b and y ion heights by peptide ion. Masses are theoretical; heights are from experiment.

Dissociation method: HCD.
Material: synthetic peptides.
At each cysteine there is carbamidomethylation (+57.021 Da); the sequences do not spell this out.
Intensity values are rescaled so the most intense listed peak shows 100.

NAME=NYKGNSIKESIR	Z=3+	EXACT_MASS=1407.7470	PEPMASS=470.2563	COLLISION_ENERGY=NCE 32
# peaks
(1003.5531;13) <y9>
(946.5316;5) <y8>
(832.4887;11) <y7>
(777.3890;3) <b7>
(745.4567;12) <y6>
(664.3049;14) <b6>
(647.8593;11) <y11++>
(632.3726;100) <y5>
(577.2729;2) <b5>
(566.3276;18) <y10++>
(504.2776;91) <y4>
(502.2802;87) <y9++>
(473.7694;5) <y8++>
(463.2299;2) <b4>
(453.2456;1) <b8++>
(416.7480;9) <y7++>
(406.2085;7) <b3>
(375.2350;33) <y3>
(373.2320;2) <y6++>
(332.6561;2) <b6++>
(316.6899;14) <y5++>
(288.2030;4) <y2>
(175.1190;27) <y1>
(136.0744;92) <immonium Y>
//

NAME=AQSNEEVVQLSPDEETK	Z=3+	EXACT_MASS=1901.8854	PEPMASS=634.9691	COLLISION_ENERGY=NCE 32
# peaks
(1145.5685;17) <y10>
(1098.5426;7) <b10>
(1046.5000;21) <y9>
(985.4585;33) <b9>
(918.4415;60) <y8>
(857.4000;38) <b8>
(805.3574;74) <y7>
(758.3315;100) <b7>
(718.3254;71) <y6>
(659.2631;83) <b6>
(621.2726;12) <y5>
(530.2205;33) <b5>
(506.2457;26) <y4>
(403.1823;12) <y7++>
(359.6663;31) <y6++>
(287.1350;10) <b3>
(248.1605;12) <y2>
(200.1030;69) <b2>
(147.1128;81) <y1>
//

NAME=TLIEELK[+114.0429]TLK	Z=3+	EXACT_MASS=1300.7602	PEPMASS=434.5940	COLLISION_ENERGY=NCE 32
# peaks
(1087.6357;1) <y8>
(974.5517;42) <y7>
(845.5091;46) <y6>
(716.4665;19) <y5>
(699.3923;3) <b6>
(603.3824;35) <y4>
(586.3083;5) <b5>
(544.3215;5) <y8++>
(457.2657;14) <b4>
(361.2445;37) <y3>
(358.7369;2) <y5++>
(328.2231;5) <b3>
(260.1969;11) <y2>
(215.1390;100) <b2>
(147.1128;26) <y1>
//

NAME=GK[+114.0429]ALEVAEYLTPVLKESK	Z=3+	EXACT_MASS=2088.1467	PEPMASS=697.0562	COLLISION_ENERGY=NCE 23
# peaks
(1289.6736;3) <b11>
(1188.6259;4) <b10>
(1177.6827;5) <y10>
(1075.5419;10) <b9>
(1014.6194;7) <y9>
(928.5118;7) <b16++>
(912.4785;11) <b8>
(901.5353;21) <y8>
(895.5009;100) <y16++>
(859.9824;43) <y15++>
(803.4404;21) <y14++>
(800.4876;35) <y7>
(783.4359;4) <b7>
(738.9191;10) <y13++>
(712.3988;4) <b6>
(689.3848;6) <y12++>
(653.8663;2) <y11++>
(645.3405;10) <b11++>
(613.3304;5) <b5>
(604.3665;2) <y5>
(594.8166;5) <b10++>
(589.3450;4) <y10++>
(538.2745;7) <b9++>
(507.8133;3) <y9++>
(491.2824;2) <y4>
(484.2878;6) <b4>
(456.7429;3) <b8++>
(451.2713;7) <y8++>
(400.7475;13) <y7++>
(371.2037;11) <b3>
(300.1666;23) <b2>
(234.1448;8) <y2>
(147.1128;3) <y1>
//

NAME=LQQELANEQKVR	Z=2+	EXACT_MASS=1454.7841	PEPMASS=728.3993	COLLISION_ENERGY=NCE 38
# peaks
(1342.7074;2) <y11>
(1214.6488;82) <y10>
(1086.5902;66) <y9>
(957.5476;78) <y8>
(844.4636;100) <y7>
(773.4265;54) <y6>
(659.3835;22) <y5>
(607.8280;2) <y10++>
(543.7988;1) <y9++>
(530.3409;33) <y4>
(499.2511;10) <b4>
(479.2774;5) <y8++>
(422.7354;4) <y7++>
(402.2823;14) <y3>
(387.2169;2) <y6++>
(370.2085;19) <b3>
(274.1874;16) <y2>
(242.1499;66) <b2>
(175.1190;34) <y1>
//

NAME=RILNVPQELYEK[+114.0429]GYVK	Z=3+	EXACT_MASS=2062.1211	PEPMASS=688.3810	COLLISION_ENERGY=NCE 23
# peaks
(1467.7478;3) <y11>
(1370.6951;3) <y10>
(1355.7318;2) <b11>
(1242.6365;12) <y9>
(1226.6892;3) <b10>
(1113.5939;16) <y8>
(1063.6259;15) <b9>
(1000.5098;50) <y7>
(959.0151;14) <b15++>
(950.5418;33) <b8>
(909.4809;7) <b14++>
(837.4465;29) <y6>
(827.9492;3) <b13++>
(821.4992;15) <b7>
(799.4385;8) <b12++>
(783.9117;3) <y12++>
(734.3776;54) <y11++>
(708.4039;18) <y5>
(693.4406;1) <b6>
(678.3695;4) <b11++>
(621.8219;6) <y9++>
(613.8482;9) <b10++>
(596.3879;100) <b5>
(557.3006;14) <y8++>
(532.3166;19) <b9++>
(500.7585;20) <y7++>
(497.3195;16) <b4>
(475.7745;38) <b8++>
(466.2660;16) <y4>
(419.2269;2) <y6++>
(411.2532;8) <b7++>
(409.2445;4) <y3>
(383.2765;3) <b3>
(354.7056;2) <y5++>
(347.2239;6) <b6++>
(298.6976;2) <b5++>
(270.1924;1) <b2>
(249.1634;3) <b4++>
(246.1812;7) <y2>
(147.1128;14) <y1>
//

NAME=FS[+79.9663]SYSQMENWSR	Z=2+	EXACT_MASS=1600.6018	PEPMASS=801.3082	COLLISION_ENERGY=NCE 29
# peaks
(1287.5422;15) <y10>
(1200.5103;24) <y9>
(1037.4469;100) <y8>
(950.4149;44) <y7>
(822.3563;68) <y6>
(691.3158;54) <y5>
(562.2732;37) <y4>
(448.2303;13) <y3>
(262.1510;21) <y2>
(175.1190;20) <y1>
//

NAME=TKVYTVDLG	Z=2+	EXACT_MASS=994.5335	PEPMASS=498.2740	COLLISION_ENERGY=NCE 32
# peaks
(807.4247;100) <b7>
(692.3978;14) <b6>
(593.3293;27) <b5>
(504.2664;1) <y5>
(492.2816;28) <b4>
(404.2160;10) <b7++>
(403.2187;1) <y4>
(329.2183;32) <b3>
(304.1503;6) <y3>
(230.1499;34) <b2>
(189.1234;40) <y2>
//

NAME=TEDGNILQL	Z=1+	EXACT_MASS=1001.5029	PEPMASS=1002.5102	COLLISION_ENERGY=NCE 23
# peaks
(871.4156;61) <b8>
(772.4199;10) <y7>
(743.3570;63) <b7>
(630.2729;100) <b6>
(517.1889;21) <b5>
(373.2445;9) <y3>
(260.1605;5) <y2>
//